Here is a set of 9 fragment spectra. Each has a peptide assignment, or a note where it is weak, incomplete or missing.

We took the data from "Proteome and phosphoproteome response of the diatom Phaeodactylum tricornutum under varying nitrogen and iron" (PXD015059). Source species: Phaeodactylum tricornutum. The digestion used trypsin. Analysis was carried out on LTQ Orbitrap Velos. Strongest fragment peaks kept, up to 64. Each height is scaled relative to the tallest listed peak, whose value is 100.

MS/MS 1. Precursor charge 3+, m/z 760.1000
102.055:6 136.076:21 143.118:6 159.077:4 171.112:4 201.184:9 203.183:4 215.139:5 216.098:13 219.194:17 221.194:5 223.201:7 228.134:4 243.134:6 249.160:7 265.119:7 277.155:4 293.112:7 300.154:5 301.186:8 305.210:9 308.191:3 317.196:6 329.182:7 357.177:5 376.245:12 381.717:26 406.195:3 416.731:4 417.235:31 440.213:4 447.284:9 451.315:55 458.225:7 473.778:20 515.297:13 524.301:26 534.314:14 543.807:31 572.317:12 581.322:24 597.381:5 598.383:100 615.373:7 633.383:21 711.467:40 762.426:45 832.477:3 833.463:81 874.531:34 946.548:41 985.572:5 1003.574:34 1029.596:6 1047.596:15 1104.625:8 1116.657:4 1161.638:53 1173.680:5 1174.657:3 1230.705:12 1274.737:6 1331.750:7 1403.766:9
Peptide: [+304.2054]-AASVEALTGGIEYLFK[+304.2054] selected as M+1
How sure: secure, 99%
Lower-ranked matches: none
Modified residues: an iTRAQ 8-plex tag on the N-terminus and an iTRAQ 8-plex tag on K16
Chemical formula: C91[13C]14H169N23[15N]2O30
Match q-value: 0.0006
Protein: Dihydrolipoyl dehydrogenase (DLDH, B7FVM3)
Fragment matches:
- 102.055: imm(E)
- 136.076: imm(Y)
- 143.118: internal GI-CO
- 159.077: internal AS
- 171.112: internal GI
- 215.139: internal LT
- 216.098: internal TGG
- 228.134: internal GGI
- 243.134: internal IE
- 249.160: internal YL-CO
- 265.119: internal EY-CO
- 277.155: internal YL
- 293.112: internal EY
- 300.154: internal VEA
- 305.210: whole tag
- 329.182: internal LTGG
- 357.177: internal GGIE
- 376.245: b1
- 406.195: internal IEY
- 447.284: b2
- 451.315: y1
- 534.314: b3
- 598.383: y2
- 615.373: b4-H2O
- 633.383: b4
- 711.467: y3
- 762.426: b5
- 833.463: b6
- 874.531: y4
- 946.548: b7
- 985.572: y5-H2O
- 1003.574: y5
- 1029.596: b8-H2O
- 1047.596: b8
- 1104.625: b9
- 1116.657: y6
- 1161.638: b10
- 1173.680: y7
- 1230.705: y8
- 1274.737: b11
- 1331.750: y9
- 1403.766: b12

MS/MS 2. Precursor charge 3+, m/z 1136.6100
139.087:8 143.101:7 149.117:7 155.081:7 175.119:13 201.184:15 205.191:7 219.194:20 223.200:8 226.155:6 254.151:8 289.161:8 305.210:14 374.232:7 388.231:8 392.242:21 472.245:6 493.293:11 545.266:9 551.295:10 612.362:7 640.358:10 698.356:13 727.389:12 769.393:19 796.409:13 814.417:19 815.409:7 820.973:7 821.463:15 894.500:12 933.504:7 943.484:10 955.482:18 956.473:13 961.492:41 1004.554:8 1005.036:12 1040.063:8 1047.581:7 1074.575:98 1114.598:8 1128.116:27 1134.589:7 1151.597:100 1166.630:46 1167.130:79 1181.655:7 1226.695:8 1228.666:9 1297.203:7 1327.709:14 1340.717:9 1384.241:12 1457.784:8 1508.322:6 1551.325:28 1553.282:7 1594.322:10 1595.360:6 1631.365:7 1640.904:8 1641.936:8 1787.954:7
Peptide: [+304.2054]-STFSSFLPGVAGYFGK[+304.2054]PVWAFYVNR selected as M+2
How sure: secure, 99%
Lower-ranked matches: none
Modified residues: an iTRAQ 8-plex tag on the N-terminus and an iTRAQ 8-plex tag on K16
Chemical formula: C151[13C]14H237N37[15N]2O39
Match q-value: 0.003
Protein: Uncharacterized protein (PHATRDRAFT_54686, B7G2A6)
Fragment matches:
- 155.081: internal PG
- 175.119: y1
- 254.151: internal PGV
- 289.161: y2
- 305.210: whole tag
- 388.231: y3
- 392.242: b1
- 493.293: b2
- 551.295: y4
- 612.362: a3
- 640.358: b3
- 698.356: y5
- 727.389: b4
- 769.393: y6
- 796.409: b5-H2O
- 814.417: b5
- 820.973: y11(2+)
- 894.500: y12(2+)
- 943.484: b6-H2O
- 955.482: y7
- 961.492: b6
- 1004.554: y14(2+)
- 1040.063: y15(2+)
- 1074.575: b7
- 1128.116: b16(2+)
- 1134.589: y9-NH3
- 1151.597: y9
- 1166.630: y18(2+)
- 1167.130: y18(2+) M+1
- 1228.666: b9
- 1327.709: b10
- 1640.904: y11

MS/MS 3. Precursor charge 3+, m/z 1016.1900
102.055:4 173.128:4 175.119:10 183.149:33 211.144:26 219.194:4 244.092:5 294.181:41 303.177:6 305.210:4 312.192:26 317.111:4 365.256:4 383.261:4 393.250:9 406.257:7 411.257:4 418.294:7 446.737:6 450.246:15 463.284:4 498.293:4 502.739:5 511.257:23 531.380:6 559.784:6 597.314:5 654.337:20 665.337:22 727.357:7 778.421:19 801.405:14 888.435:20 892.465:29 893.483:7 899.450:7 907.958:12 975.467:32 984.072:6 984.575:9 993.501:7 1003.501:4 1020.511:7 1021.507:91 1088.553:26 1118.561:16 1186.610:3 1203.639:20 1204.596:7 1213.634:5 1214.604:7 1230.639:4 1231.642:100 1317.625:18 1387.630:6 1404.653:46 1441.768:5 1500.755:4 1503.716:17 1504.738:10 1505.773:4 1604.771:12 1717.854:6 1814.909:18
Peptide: [+304.2054]-TGSDLNEPIPLTVSNDLSSFGFFQR selected as M+1
How sure: secure, 99%
Lower-ranked matches: none
Modified residues: an iTRAQ 8-plex tag on the N-terminus
Chemical formula: C129[13C]7H209N34[15N]O44
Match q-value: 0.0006
Protein: Uncharacterized protein (SybF, B7G495)
Fragment matches:
- 102.055: imm(E)
- 175.119: y1
- 183.149: internal PI-CO
- 211.144: internal PI
- 244.092: internal NE
- 294.181: internal PLT-H2O
- 303.177: y2
- 305.210: whole tag
- 312.192: internal PLT
- 317.111: internal SND
- 406.257: b1
- 411.257: internal PLTV
- 450.246: y3
- 463.284: b2
- 498.293: internal PLTVS
- 597.314: y4
- 654.337: y5
- 665.337: b4
- 778.421: b5
- 801.405: y6
- 888.435: y7
- 892.465: b6
- 899.450: y16-NH3(2+)
- 907.958: y16(2+)
- 975.467: y8
- 1003.501: b7-H2O
- 1021.507: b7
- 1088.553: y9
- 1118.561: b8
- 1213.634: b9-H2O
- 1231.642: b9
- 1317.625: y11
- 1387.630: y12-NH3
- 1404.653: y12
- 1441.768: b11
- 1503.716: y13
- 1604.771: y14
- 1717.854: y15
- 1814.909: y16

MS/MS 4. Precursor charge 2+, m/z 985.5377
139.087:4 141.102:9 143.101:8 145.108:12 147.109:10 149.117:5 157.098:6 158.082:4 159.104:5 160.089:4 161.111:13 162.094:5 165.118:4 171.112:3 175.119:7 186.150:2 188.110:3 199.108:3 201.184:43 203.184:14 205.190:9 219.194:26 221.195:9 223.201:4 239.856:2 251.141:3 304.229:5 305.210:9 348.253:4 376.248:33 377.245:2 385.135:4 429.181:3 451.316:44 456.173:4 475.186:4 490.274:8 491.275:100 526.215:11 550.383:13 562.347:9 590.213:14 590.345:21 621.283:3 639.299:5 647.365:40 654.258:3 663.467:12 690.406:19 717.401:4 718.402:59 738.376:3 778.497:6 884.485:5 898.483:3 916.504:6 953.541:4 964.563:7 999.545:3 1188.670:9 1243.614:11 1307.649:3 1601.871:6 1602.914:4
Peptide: [+304.2054]-ADVGAPTM[+15.9949]Q[+0.9840]DLVK[+304.2054]
How sure: uncertain, 50%
Lower-ranked matches: [+304.2054]-ADVGAPTM[+15.9949]QDLVK[+304.2054] selected as M+1 (outside chance, 35%)
Deamidation and a 13C precursor both add about 1 Da.
Protein: CRAL-TRIO domain-containing protein (PTTT1_LOCUS11719, A0A8J9X0J1)
Fragment matches (top candidate):
- 157.098: internal VG
- 171.112: internal PT-CO
- 199.108: internal PT
- 305.210: whole tag
- 348.253: a1
- 376.248: b1
- 451.316: y1
- 475.186: internal PTM[+15.9949]Q[+0.9840]
- 491.275: b2
- 550.383: y2
- 562.347: a3
- 590.213: internal PTM[+15.9949]Q[+0.9840]D
- 590.345: b3
- 647.365: b4
- 663.467: y3
- 690.406: a5
- 718.402: b5
- 778.497: y4
- 898.483: b7-H2O
- 916.504: b7
- 953.541: parent-CH4SO(2+)
- 999.545: b8-CH4SO
- 1188.670: y8-CH4SO
- 1243.614: b10-CH4SO

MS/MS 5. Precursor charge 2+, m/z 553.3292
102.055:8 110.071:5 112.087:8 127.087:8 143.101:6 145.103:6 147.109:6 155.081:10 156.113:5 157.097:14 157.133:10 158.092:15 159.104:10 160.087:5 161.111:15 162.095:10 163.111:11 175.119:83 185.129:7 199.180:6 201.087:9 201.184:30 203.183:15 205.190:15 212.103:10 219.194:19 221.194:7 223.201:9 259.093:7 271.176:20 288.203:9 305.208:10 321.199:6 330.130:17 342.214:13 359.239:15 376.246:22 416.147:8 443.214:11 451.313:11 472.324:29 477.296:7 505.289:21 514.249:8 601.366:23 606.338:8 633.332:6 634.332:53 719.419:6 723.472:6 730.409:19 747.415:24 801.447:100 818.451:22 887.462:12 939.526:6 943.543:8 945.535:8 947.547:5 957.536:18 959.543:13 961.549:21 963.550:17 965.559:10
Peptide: [+304.2054]-AEQ[+0.9840]LAIR
How sure: secure, 99%
Lower-ranked matches: none
Modified residues: an iTRAQ 8-plex tag on the N-terminus and deamidation on Q3
Chemical formula: C41[13C]7H84N13[15N]O15
Mass error: -0.7 ppm
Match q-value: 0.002
Protein: 60S ribosomal protein L32 (PTTT1_LOCUS40310, A0A8J9X6K8)
Fragment matches:
- 102.055: imm(E)
- 112.087: imm(R-NH3)
- 158.092: y1-NH3
- 175.119: y1
- 271.176: y2-NH3
- 288.203: y2
- 342.214: y3-NH3
- 359.239: y3
- 376.246: b1
- 443.214: internal EQ[+0.9840]LA
- 472.324: y4
- 477.296: a2
- 505.289: b2
- 601.366: y5
- 606.338: a3
- 634.332: b3
- 719.419: a4
- 730.409: y6
- 747.415: b4
- 818.451: b5

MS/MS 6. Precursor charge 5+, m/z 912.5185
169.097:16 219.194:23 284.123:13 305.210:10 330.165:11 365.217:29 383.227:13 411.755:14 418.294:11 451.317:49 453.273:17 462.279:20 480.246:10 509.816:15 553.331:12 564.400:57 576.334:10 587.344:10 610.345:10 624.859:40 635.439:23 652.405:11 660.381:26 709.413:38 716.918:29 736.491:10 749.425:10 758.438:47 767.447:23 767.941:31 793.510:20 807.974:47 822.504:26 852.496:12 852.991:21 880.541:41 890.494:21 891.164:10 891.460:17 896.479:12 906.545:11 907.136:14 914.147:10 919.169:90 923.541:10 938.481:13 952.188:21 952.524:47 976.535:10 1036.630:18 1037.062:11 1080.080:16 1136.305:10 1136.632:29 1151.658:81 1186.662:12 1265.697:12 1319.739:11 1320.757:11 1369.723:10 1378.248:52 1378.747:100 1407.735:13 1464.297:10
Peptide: [+304.2054]-SFAVLTLDPALTVAVPEGTVISGK[+304.2054]NEDGSTVSGTALK[+304.2054] selected as M+1
How sure: favoured, 75%
Lower-ranked matches: [+304.2054]-SFAVLTLDPALTVAVPEGTVISGK[+304.2054]N[+0.9840]EDGSTVSGTALK[+304.2054] (outside chance, 10%)
Deamidation and a 13C precursor both add about 1 Da.
Protein: Uncharacterized protein (PTTT1_LOCUS39312, A0A8J9TIT4)
Fragment matches (top candidate):
- 169.097: internal PA
- 284.123: internal DPA
- 305.210: whole tag
- 330.165: internal TLD
- 383.227: internal PALT
- 451.317: y1
- 553.331: internal PALTVA
- 564.400: y2
- 610.345: b3
- 635.439: y3
- 709.413: b4
- 736.491: y4
- 793.510: y5
- 822.504: b5
- 880.541: y6
- 919.169: y22(3+)
- 923.541: b6
- 952.188: y23(3+)
- 952.524: y23(3+) M+1
- 1036.630: b7
- 1080.080: y16(2+)
- 1136.305: y29(3+)
- 1136.632: y17(2+)
- 1151.658: b8
- 1319.739: b10
- 1369.723: y22-NH3(2+)
- 1378.248: y22(2+)
- 1378.747: y22(2+) M+1

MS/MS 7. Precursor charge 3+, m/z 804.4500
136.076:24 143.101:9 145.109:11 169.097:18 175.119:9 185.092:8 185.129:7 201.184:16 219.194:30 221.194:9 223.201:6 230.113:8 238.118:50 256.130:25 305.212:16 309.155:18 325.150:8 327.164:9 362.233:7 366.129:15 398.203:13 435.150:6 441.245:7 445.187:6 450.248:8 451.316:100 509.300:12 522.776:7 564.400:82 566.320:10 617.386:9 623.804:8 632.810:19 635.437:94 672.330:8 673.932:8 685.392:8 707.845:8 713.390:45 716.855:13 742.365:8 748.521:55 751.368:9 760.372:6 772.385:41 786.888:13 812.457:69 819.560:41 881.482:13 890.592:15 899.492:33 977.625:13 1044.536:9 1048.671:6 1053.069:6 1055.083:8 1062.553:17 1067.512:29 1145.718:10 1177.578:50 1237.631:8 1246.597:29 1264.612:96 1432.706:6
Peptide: [+304.2054]-GFGFVSYDSPASAALAIK[+304.2054] selected as M+2
How sure: secure, 99%
Lower-ranked matches: none
Modified residues: an iTRAQ 8-plex tag on the N-terminus and an iTRAQ 8-plex tag on K18
Chemical formula: C98[13C]14H173N25[15N]2O31
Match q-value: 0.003
Protein: RRM domain-containing protein (PTTT1_LOCUS54871, A0A8J9SKI2)
Fragment matches:
- 136.076: imm(Y)
- 169.097: internal PA
- 185.092: internal SP
- 185.129: internal AL
- 230.113: internal ASA
- 238.118: internal SPA-H2O
- 256.130: internal SPA
- 305.212: whole tag
- 327.164: internal PASA
- 362.233: b1
- 366.129: internal SYD
- 398.203: internal PASAA
- 451.316: y1
- 509.300: b2
- 564.400: y2
- 566.320: b3
- 635.437: y3
- 685.392: a4
- 713.390: b4
- 748.521: y4
- 812.457: b5
- 819.560: y5
- 881.482: b6-H2O
- 890.592: y6
- 899.492: b6
- 977.625: y7
- 1044.536: b7-H2O
- 1048.671: y8
- 1062.553: b7
- 1145.718: y9
- 1177.578: b8
- 1246.597: b9-H2O
- 1264.612: b9
- 1432.706: b11

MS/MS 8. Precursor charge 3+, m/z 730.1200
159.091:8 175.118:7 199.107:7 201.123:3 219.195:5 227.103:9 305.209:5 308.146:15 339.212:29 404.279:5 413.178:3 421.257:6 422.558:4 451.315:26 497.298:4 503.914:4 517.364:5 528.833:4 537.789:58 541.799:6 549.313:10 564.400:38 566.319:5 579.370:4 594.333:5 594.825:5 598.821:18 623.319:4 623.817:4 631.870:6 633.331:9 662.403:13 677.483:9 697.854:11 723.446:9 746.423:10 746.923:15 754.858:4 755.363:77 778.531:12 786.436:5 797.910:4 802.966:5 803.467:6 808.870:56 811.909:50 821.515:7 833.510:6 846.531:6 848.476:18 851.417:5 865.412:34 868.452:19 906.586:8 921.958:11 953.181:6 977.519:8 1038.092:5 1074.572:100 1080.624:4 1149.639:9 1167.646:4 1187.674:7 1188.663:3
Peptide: [+304.2054]-VITVEFSSLQTILK[+304.2054] selected as M+2
How sure: secure, 99%
Lower-ranked matches: none
Modified residues: an iTRAQ 8-plex tag on the N-terminus and an iTRAQ 8-plex tag on K14
Chemical formula: C87[13C]14H172N22[15N]2O28
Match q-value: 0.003
Protein: Cyclic nucleotide-binding domain-containing protein (PTTT1_LOCUS48088, A0A8J9T5M9)
Fragment matches:
- 305.209: whole tag
- 404.279: b1
- 451.315: y1
- 517.364: b2
- 564.400: y2
- 662.403: y9-NH3(2+)
- 677.483: y3
- 723.446: parent-H2O(3+)
- 778.531: y4
- 846.531: b5
- 906.586: y5
- 1080.624: b7
- 1149.639: b8-H2O
- 1167.646: b8

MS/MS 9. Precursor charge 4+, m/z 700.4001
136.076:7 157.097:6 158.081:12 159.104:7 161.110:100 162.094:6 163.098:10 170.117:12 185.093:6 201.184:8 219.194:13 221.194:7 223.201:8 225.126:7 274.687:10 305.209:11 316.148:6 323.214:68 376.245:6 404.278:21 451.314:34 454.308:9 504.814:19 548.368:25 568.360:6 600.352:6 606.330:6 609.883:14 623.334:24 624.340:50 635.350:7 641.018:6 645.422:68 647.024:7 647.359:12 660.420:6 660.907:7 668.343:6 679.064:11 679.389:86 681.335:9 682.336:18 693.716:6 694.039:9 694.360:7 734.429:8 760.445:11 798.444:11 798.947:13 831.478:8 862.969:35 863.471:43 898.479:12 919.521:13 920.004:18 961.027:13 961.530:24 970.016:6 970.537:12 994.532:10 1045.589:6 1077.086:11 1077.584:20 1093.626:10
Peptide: [+304.2054]-AAK[+304.2054]EPLTM[+15.9949]EEITVDPPK[+304.2054] selected as M+1
How sure: secure, 98%
Lower-ranked matches: none
Modified residues: an iTRAQ 8-plex tag on the N-terminus, an iTRAQ 8-plex tag on K3, oxidation on M8 and an iTRAQ 8-plex tag on K17
Chemical formula: C103[13C]21H209N28[15N]3O38S
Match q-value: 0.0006
Protein: S-formylglutathione hydrolase (PHATRDRAFT_17427, B7FP91)
Fragment matches:
- 274.687: y2(2+)
- 305.209: whole tag
- 316.148: internal TVD
- 323.214: y3(2+)
- 376.245: b1
- 451.314: y1
- 504.814: b4(2+)
- 548.368: y2
- 609.883: b6(2+)
- 645.422: y3
- 660.420: b7(2+)
- 760.445: y4
- 798.444: b9(2+)
- 798.947: b9(2+) M+1
- 862.969: b10(2+)
- 863.471: b10(2+) M+1
- 919.521: b11(2+)
- 961.027: b12-H2O(2+)
- 961.530: b12-NH3(2+)
- 970.016: b12(2+)
- 1077.086: b14(2+)
- 1077.584: b14(2+) M+1